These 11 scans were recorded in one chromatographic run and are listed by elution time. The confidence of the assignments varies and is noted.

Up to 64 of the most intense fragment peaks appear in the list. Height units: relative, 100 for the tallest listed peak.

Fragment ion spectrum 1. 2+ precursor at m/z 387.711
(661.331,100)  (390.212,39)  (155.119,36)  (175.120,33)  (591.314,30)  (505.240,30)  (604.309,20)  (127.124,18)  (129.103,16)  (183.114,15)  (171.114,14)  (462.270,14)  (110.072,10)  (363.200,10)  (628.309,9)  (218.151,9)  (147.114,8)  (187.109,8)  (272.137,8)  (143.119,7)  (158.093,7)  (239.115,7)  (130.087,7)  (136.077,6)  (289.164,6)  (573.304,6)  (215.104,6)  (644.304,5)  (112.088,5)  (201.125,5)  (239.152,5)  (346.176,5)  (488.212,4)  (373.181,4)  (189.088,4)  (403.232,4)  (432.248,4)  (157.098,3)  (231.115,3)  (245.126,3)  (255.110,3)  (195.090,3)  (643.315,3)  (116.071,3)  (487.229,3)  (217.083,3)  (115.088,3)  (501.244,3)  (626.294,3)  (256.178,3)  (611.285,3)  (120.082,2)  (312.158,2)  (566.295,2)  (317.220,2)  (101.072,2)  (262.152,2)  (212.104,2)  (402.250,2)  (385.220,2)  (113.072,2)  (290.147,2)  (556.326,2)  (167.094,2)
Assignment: IGVDTNR (99%)
Identified fragments: 112.09 (immonium R-NH3) | 129.10 (int(GV-CO)) | 143.12 (a2) | 157.10 (int(GV)) | 158.09 (y1-NH3) | 171.11 (b2) | 175.12 (y1) | 187.11 (int(VD-CO)) | 189.09 (int(DT-CO)) | 215.10 (int(VD)) | 217.08 (int(DT)) | 272.14 (y2-NH3) | 289.16 (y2) | 373.18 (y3-NH3) | 390.21 (y3) | 487.23 (y4-H2O) | 488.21 (y4-NH3) | 505.24 (y4) | 604.31 (y5) | 643.32 (y6-H2O) | 644.30 (y6-NH3) | 661.33 (y6)

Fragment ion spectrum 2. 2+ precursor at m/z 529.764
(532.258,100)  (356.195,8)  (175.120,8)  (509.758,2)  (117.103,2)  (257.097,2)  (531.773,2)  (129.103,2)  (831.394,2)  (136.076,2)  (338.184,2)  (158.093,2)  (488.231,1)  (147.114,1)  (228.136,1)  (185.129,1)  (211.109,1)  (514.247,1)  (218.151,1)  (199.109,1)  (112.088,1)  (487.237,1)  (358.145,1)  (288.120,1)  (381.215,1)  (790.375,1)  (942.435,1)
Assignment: VQSAEYYAK (90%)
Identified fragments: 129.10 (y1-H2O) | 136.08 (immonium Y) | 147.11 (y1) | 211.11 (b2-NH3) | 218.15 (y2) | 228.14 (b2) | 381.22 (y3) | 831.39 (y7)

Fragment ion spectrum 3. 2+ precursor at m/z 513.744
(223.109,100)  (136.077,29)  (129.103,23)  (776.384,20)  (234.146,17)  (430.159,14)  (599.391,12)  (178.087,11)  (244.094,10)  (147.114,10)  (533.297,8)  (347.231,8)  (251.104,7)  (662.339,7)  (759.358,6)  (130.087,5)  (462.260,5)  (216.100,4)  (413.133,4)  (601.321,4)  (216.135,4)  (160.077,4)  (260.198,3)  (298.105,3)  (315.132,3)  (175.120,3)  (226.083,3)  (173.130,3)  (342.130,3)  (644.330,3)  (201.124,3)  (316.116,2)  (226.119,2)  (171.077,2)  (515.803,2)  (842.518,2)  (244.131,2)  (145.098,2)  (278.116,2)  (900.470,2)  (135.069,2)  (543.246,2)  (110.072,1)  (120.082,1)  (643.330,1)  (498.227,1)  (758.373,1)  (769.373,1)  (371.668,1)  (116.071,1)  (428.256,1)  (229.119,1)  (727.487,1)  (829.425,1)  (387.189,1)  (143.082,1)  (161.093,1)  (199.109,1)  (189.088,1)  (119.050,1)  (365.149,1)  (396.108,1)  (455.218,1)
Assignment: SYNEADISK (99%)
Identified fragments: 129.10 (y1-H2O) | 130.09 (y1-NH3) | 136.08 (immonium Y) | 147.11 (y1) | 173.13 (int(IS-CO)) | 201.12 (int(IS)) | 216.10 (int(NE-CO)) | 216.14 (y2-H2O) | 223.11 (a2) | 226.08 (int(NE-H2O)) | 229.12 (int(DI)) | 234.15 (y2) | 244.09 (int(NE)) | 251.10 (b2) | 278.12 (int(YN)) | 298.11 (int(EAD-H2O)) | 315.13 (int(NEA)) | 316.12 (int(EAD)) | 347.23 (y3) | 365.15 (b3) | 387.19 (int(ADIS)) | 430.16 (int(NEAD)) | 462.26 (y4) | 533.30 (y5) | 644.33 (y6-H2O) | 662.34 (y6) | 758.37 (y7-H2O) | 759.36 (y7-NH3) | 776.38 (y7)

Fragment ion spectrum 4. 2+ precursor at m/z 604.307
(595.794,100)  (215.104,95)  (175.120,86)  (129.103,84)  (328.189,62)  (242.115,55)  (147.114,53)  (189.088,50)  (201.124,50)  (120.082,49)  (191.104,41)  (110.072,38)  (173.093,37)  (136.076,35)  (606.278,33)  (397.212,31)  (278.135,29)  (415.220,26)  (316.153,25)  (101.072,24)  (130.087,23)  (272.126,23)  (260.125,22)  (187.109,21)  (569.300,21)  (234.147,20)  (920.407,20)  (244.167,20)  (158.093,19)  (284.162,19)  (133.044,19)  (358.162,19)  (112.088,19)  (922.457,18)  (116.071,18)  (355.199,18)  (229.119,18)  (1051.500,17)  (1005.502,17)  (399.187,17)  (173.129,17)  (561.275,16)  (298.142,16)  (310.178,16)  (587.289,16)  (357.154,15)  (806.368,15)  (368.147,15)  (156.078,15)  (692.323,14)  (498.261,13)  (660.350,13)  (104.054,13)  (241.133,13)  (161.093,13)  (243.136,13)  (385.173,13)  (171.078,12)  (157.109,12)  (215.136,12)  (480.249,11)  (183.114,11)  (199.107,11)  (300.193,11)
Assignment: REQFMNNLR (99%)
Identified fragments: 101.07 (immonium Q) | 104.05 (immonium M) | 112.09 (immonium R-NH3) | 120.08 (immonium F) | 157.11 (y1-H2O) | 158.09 (y1-NH3) | 175.12 (y1) | 561.28 (b4) | 595.79 (precursor-NH3++) | 692.32 (b5) | 806.37 (b6) | 920.41 (b7) | 922.46 (y7) | 1051.50 (y8)

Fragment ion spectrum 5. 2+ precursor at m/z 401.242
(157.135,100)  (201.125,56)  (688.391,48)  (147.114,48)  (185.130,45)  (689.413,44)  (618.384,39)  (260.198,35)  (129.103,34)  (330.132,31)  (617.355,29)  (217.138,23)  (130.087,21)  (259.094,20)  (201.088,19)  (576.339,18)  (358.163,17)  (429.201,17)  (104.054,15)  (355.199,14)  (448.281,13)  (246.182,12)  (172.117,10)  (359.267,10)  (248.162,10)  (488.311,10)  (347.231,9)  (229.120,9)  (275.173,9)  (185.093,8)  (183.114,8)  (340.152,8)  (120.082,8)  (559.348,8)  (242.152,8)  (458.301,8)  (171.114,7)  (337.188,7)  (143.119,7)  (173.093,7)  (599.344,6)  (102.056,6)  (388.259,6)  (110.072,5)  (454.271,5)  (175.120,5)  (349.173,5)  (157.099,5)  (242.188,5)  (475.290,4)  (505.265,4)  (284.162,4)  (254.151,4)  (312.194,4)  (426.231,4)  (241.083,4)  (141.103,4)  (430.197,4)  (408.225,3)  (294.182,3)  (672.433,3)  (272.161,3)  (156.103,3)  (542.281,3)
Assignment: LAEEVLK (98%)
Identified fragments: 102.06 (immonium E) | 129.10 (y1-H2O) | 130.09 (y1-NH3) | 147.11 (y1) | 157.14 (a2) | 185.13 (b2) | 242.19 (y2-H2O) | 260.20 (y2) | 330.13 (int(AEE)) | 340.15 (int(EEV-H2O)) | 358.16 (int(EEV)) | 359.27 (y3) | 429.20 (int(AEEV)) | 488.31 (y4) | 542.28 (b5) | 599.34 (y5-H2O) | 617.36 (y5) | 688.39 (y6)
Probably mixed in: LAGITTVK (2+, m/z 401.76): 242.15 (b3) | 246.18 (y2) | 347.23 (y3) | 448.28 (y4) | 618.38 (y6)

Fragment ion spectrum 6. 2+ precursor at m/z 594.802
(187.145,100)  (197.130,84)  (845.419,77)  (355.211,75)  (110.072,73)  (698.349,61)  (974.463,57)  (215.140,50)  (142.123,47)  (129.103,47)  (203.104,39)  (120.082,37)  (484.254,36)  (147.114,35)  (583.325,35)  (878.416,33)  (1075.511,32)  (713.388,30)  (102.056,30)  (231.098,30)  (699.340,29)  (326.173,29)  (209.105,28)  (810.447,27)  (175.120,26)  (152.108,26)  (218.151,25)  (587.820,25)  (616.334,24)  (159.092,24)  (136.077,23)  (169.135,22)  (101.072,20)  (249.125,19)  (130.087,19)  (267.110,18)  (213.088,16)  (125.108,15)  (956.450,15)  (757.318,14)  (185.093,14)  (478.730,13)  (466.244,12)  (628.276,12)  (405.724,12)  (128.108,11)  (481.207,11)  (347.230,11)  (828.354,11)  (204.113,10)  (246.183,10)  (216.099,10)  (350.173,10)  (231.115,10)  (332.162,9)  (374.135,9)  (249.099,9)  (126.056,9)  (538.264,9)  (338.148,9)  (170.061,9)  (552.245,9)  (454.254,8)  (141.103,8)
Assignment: LTEFDVEHAK (99%)
Identified fragments: 102.06 (immonium E) | 110.07 (immonium H) | 120.08 (immonium F) | 129.10 (y1-H2O) | 130.09 (y1-NH3) | 147.11 (y1) | 187.15 (a2) | 197.13 (b2-H2O) | 203.10 (int(TE-CO)) | 209.11 (int(HA)) | 213.09 (int(TE-H2O)) | 215.14 (b2) | 218.15 (y2) | 231.10 (int(TE)) | 249.10 (int(EH-H2O)) | 267.11 (int(EH)) | 326.17 (b3-H2O) | 338.15 (int(EHA)) | 355.21 (y3) | 466.24 (y4-H2O) | 478.73 (y8-H2O++) | 481.21 (int(DVEH)) | 484.25 (y4) | 538.26 (y9++) | 583.33 (y5) | 698.35 (y6) | 845.42 (y7) | 956.45 (y8-H2O) | 974.46 (y8) | 1075.51 (y9)

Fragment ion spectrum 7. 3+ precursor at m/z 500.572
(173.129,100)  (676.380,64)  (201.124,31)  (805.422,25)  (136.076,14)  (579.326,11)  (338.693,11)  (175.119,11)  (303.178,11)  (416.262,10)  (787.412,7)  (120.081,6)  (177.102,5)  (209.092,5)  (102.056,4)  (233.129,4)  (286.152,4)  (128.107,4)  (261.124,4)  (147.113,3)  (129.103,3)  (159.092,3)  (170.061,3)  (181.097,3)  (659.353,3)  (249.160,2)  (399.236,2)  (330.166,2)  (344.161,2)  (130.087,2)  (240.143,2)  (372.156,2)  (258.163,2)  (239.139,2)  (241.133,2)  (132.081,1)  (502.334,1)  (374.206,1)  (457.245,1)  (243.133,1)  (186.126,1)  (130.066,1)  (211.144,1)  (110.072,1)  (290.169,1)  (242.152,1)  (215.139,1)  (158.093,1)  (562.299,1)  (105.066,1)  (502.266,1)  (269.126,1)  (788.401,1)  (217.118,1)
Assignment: WVGEIADHC(cam)EGVK (60%)
Identified fragments: 102.06 (immonium E) | 110.07 (immonium H) | 129.10 (y1-H2O) | 130.09 (y1-NH3) | 147.11 (y1) | 159.09 (immonium W) | 258.16 (a2) | 286.15 (b2)

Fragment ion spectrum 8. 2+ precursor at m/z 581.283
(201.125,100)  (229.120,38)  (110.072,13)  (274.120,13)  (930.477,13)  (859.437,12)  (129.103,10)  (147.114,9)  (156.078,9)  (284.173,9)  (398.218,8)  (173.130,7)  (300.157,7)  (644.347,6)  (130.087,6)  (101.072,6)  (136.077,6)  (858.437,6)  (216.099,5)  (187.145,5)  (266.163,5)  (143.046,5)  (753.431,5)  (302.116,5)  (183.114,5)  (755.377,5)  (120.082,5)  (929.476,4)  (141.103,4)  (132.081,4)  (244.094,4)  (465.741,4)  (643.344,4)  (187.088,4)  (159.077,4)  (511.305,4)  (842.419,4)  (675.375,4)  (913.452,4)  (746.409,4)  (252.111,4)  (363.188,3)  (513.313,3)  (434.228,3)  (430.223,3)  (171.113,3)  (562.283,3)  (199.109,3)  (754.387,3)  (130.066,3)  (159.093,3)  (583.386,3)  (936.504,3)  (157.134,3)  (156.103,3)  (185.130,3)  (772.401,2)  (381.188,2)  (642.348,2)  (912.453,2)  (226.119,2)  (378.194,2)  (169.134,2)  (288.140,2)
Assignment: DWNALQASEK (90%)
Identified fragments: 101.07 (immonium Q) | 129.10 (y1-H2O) | 130.09 (y1-NH3) | 147.11 (y1) | 159.09 (immonium W) | 274.12 (a2) | 302.12 (b2) | 363.19 (y3) | 434.23 (y4) | 562.28 (y5) | 675.38 (y6) | 746.41 (y7)

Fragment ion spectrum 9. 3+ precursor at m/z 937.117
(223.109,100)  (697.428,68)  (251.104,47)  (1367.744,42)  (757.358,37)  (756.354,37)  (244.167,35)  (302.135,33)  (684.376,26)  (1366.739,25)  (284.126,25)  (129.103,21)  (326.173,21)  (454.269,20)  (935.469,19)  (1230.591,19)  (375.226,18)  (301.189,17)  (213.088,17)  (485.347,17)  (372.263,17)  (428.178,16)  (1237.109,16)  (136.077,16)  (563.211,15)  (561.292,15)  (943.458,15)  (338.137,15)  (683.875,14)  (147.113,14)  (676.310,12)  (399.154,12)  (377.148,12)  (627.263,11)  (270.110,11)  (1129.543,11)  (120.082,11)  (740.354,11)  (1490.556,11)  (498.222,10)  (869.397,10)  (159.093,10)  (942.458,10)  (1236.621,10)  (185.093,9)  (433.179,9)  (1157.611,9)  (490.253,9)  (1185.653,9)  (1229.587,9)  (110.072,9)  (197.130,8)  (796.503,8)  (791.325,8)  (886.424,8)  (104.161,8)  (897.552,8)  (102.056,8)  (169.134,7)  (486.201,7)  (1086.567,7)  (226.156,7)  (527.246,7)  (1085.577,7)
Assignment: SYSPGDEVELETESTSSNTVPDIKPK (90%)
Identified fragments: 102.06 (immonium E) | 129.10 (y1-H2O) | 136.08 (immonium Y) | 147.11 (y1) | 223.11 (a2) | 226.16 (y2-H2O) | 244.17 (y2) | 251.10 (b2) | 270.11 (int(PGD)) | 326.17 (int(PDI)) | 338.14 (b3) | 372.26 (y3) | 399.15 (int(PGDE)) | 454.27 (int(PDIK)) | 485.35 (y4) | 498.22 (int(PGDEV)) | 627.26 (int(PGDEVE)) | 697.43 (y6) | 796.50 (y7) | 897.55 (y8) | 1185.65 (y11) | 1236.62 (y23++)

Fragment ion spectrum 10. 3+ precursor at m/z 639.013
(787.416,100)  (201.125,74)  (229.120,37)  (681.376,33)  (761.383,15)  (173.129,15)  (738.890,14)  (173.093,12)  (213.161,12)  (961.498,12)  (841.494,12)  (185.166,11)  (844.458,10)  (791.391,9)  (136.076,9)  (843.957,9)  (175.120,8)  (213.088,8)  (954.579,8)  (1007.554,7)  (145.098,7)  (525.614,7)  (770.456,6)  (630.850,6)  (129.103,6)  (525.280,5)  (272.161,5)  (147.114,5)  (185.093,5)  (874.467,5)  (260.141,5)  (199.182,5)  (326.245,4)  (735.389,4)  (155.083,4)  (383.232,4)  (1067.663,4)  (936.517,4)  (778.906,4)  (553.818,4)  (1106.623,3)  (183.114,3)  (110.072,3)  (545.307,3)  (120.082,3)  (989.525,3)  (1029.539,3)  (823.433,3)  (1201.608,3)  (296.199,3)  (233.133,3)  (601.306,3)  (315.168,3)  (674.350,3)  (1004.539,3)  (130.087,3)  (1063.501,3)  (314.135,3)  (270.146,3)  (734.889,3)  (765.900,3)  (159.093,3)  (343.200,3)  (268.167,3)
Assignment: DIIPDTTIVRPAPMYGR (90%)
Identified fragments: 136.08 (immonium Y) | 175.12 (y1) | 185.09 (int(PD-CO)) | 185.17 (int(IV-CO)) | 201.13 (a2) | 213.09 (int(PD)) | 213.16 (int(IV)) | 229.12 (b2) | 314.14 (int(PDT)) | 525.28 (y14+++) | 525.61 (y14+++ M+1) | 553.82 (b10-H2O++) | 630.85 (y11++) | 681.38 (y12++) | 738.89 (y13++) | 778.91 (y14-NH3++) | 787.42 (y14++) | 791.39 (y7) | 843.96 (y15++) | 844.46 (y15++ M+1) | 1029.54 (y9-NH3) | 1106.62 (b10-H2O)
Probably mixed in: LSISISEAEVAR (2+, m/z 637.85): 545.31 (y5) | 674.35 (y6) | 761.38 (y7) | 874.47 (y8) | 961.50 (y9)

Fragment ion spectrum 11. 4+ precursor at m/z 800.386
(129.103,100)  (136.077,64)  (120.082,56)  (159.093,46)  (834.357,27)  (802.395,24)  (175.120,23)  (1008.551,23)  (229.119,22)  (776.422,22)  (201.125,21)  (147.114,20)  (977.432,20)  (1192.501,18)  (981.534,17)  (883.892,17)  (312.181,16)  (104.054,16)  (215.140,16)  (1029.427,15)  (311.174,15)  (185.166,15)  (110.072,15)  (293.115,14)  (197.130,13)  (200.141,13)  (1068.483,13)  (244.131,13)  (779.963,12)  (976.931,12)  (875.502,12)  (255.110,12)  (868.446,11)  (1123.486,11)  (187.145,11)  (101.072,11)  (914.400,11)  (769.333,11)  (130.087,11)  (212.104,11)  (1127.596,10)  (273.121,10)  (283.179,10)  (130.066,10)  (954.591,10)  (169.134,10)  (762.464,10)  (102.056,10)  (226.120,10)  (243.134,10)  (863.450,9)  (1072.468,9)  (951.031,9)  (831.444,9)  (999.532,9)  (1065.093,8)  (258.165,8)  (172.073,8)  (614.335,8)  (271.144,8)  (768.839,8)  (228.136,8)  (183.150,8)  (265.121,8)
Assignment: VLKPGGVFGVYEWVMTDKYDETNEEHR (90%)
Identified fragments: 102.06 (immonium E) | 104.05 (immonium M) | 110.07 (immonium H) | 120.08 (immonium F) | 136.08 (immonium Y) | 159.09 (immonium W) | 175.12 (y1) | 185.17 (a2) | 212.10 (int(PGG)) | 283.18 (int(KPG)) | 311.17 (int(PGGV)) | 312.18 (y2) | 768.84 (y12++) | 834.36 (y13++) | 883.89 (y14++) | 914.40 (y7) | 954.59 (b10) | 976.93 (y15++) | 977.43 (y15++ M+1) | 1029.43 (y8) | 1192.50 (y9)

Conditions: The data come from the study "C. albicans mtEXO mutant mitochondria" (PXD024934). Species: Candida albicans. The sample: material: isolated mitochondria; extract: FASP trypsin digest. Proteolysis was carried out with trypsin. Note that the data were acquired on LTQ Orbitrap Elite with HCD fragmentation.